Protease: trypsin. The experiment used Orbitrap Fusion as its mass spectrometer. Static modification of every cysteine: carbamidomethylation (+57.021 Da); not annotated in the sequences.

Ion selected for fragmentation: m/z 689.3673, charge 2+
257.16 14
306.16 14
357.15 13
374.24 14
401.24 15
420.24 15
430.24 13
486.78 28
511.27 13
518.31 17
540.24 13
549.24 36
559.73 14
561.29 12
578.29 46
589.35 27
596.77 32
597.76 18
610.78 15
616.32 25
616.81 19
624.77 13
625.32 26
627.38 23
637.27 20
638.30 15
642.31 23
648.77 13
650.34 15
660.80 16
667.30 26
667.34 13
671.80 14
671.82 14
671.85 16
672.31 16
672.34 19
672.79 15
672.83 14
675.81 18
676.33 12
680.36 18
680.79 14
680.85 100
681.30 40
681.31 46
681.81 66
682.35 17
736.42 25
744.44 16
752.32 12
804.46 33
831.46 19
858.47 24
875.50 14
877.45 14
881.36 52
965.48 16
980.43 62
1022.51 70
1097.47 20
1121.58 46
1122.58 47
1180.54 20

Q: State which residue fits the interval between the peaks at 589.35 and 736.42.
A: Gap 147.07: phenylalanine (F), residue mass 147.07.

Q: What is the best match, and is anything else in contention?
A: KQVGNDFAVIMR
Reliability: 99%

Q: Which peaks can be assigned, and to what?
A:
mz,ion
257.16,b2
306.16,y2
518.31,y4
561.29,y10++
589.35,y5
616.32,y11-H2O++
616.81,y11-NH3++
625.32,y11++
642.31,b6
680.36,parent-H2O++
680.85,parent-NH3++
736.42,y6
965.48,y8
1022.51,y9
1121.58,y10
1122.58,y10 isotope

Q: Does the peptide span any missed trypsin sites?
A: Yes, 1: after K1.